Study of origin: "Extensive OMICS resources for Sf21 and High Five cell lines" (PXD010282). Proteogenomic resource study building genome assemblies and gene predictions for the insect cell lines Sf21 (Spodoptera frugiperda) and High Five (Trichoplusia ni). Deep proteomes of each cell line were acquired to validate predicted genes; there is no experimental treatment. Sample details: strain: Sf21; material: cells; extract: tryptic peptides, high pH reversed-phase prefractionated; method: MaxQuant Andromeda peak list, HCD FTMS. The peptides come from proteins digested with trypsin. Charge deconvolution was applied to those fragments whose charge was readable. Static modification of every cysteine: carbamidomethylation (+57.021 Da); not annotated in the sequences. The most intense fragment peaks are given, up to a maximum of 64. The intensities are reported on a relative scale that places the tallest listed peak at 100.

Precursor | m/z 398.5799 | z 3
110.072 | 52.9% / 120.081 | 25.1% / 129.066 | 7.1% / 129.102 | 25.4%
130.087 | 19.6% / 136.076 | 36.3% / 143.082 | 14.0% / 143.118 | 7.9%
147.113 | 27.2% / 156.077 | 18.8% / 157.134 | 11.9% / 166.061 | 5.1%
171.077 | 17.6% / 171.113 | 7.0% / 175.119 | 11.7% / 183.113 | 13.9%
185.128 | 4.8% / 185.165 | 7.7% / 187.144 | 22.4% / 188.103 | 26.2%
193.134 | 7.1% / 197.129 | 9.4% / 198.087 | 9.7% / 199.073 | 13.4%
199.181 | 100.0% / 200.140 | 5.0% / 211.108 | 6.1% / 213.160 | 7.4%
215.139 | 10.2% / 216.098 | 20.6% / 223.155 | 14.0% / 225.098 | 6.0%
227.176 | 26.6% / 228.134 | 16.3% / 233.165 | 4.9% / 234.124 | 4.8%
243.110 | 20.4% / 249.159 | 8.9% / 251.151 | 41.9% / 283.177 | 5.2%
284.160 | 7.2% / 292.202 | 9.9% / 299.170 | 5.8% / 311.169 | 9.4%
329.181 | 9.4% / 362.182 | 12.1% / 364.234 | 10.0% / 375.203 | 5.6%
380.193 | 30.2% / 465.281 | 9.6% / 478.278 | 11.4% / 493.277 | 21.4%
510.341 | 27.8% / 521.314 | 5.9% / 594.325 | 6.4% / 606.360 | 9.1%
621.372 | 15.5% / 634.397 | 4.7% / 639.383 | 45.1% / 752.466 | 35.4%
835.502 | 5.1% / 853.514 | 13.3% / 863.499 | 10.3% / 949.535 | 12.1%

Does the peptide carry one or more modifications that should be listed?
The answer is no.

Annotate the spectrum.
147.113 = y1, 510.341 = y4, 639.383 = y5, 752.466 = y6, 853.514 = y7, 227.176 = b2, 129.102 = y1-H2O, 130.087 = y1-NH3, 621.372 = y5-H2O, 835.502 = y7-H2O, 199.181 = a2, 311.169 = int(LNT-H2O), 329.181 = int(LNT), 362.182 = int(ELH-H2O), 364.234 = int(LHL), 380.193 = int(ELH), 493.277 = int(LELH), 110.072 = imm(H)

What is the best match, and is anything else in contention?
1. LLNTLELHLK - very high, 99%